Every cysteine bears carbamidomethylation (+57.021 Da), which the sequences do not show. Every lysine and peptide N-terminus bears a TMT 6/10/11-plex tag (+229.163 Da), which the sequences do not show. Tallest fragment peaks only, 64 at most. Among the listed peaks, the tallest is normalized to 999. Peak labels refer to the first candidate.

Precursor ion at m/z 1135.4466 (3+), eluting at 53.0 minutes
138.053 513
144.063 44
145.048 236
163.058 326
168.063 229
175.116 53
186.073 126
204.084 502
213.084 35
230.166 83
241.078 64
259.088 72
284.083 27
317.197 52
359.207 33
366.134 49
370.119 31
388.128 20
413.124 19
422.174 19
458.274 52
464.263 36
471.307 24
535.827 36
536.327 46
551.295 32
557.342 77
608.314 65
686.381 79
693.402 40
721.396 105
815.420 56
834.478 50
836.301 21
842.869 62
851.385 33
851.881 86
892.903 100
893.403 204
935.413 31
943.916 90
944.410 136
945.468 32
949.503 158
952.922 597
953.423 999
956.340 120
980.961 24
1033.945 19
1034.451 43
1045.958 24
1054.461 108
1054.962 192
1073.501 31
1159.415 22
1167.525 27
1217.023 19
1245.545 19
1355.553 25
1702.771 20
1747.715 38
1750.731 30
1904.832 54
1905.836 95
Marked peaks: HexNAc fragment (138.05), HexNAc fragment (144.06), HexNAc-2H2O (168.06), y1 (175.12), HexNAc-H2O (186.07), HexNAc (204.08), tag ion (230.17), b1 (317.20), HexHexNAc (366.13), y3 (422.17), b2 (464.26), b3 (551.30), b4 (608.31), a5 (693.40), b5 (721.40), b6 (834.48), Y0^2+ (851.39), b7 (949.50), Y1^2+ (952.92), Y1^2+ isotope (953.42), Y2^2+ (1054.46), Y2^2+ isotope (1054.96), Y1 (1904.83), Y1 isotope (1905.84)
Proposed sequence: SFSGLLDCGNCSR carrying about 1703 Da of N-glycan of unsettled composition (good)

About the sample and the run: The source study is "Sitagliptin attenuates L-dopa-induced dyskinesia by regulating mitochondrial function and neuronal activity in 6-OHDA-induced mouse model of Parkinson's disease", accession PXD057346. The sample derives from Mus musculus. Conditions of this sample: run type: fraction series; material: striatum; mixed conditions: vehicle + L-dopa and sitagliptin + L-dopa; fraction: fraction 01. Digestion enzyme: trypsin. Acquisition details: instrument Orbitrap Exploris 240, fragmentation HCD.